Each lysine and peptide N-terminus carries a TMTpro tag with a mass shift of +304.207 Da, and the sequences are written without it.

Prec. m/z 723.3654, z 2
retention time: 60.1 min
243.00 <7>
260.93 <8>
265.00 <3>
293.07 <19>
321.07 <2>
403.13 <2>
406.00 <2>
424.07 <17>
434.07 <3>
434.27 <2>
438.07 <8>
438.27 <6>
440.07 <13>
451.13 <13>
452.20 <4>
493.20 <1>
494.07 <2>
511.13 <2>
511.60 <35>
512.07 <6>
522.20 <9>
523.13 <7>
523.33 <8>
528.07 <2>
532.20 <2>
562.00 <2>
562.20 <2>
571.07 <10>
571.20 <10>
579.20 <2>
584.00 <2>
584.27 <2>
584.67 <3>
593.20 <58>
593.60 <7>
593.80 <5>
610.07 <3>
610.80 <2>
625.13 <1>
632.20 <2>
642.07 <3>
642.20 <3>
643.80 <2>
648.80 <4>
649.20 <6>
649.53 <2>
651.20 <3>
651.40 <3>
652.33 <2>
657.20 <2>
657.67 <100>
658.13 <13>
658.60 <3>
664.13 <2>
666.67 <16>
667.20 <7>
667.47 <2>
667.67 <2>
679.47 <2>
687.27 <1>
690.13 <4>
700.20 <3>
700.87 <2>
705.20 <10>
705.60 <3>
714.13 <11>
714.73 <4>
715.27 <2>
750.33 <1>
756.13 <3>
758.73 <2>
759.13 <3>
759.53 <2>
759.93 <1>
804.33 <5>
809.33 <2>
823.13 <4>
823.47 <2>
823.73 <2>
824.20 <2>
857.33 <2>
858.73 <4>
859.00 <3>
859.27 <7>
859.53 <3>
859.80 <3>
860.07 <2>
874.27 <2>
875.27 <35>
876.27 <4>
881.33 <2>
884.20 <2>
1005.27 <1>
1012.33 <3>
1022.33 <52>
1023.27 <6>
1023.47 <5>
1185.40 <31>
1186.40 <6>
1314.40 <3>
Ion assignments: 260.93 [y2], 424.07 [y3], 571.20 [y4], 642.07 [y5], 756.13 [y6], 1012.33 [y8], 434.07 [b1], 690.13 [b3], 804.33 [b4], 875.27 [b5], 1022.33 [b6], 1185.40 [b7], 1314.40 [b8], 243.00 [y2-H2O], 714.13 [precursor-H2O(2+)], 876.27 [b5 isotope], 1023.27 [b6 isotope], 1186.40 [b7 isotope]
Top hit: EQQNAFYEI
P(correct): 99%
Mods: only the fixed ones; Calculated monoisotopic mass: 1444.7159 Da; Precursor mass error: +0.2 ppm; Cleavages seen: 7 of 8; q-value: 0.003; Source protein: Immunoglobulin G-binding protein A (spa, P38507); Organism: Staphylococcus aureus; Specificity: one end was not made by the enzyme

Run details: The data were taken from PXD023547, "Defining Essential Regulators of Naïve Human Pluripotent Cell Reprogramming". organism=Homo sapiens. Sample conditions: material: pluripotent stem cell chromatin; extract: anti-PCGF3+5 chromatin immunoprecipitation (RIME). The proteins were cleaved with trypsin. The measurements used Orbitrap Fusion Lumos as the mass spectrometer and CID for fragmentation. MS2 resolution: low (0.5 m/z tolerance).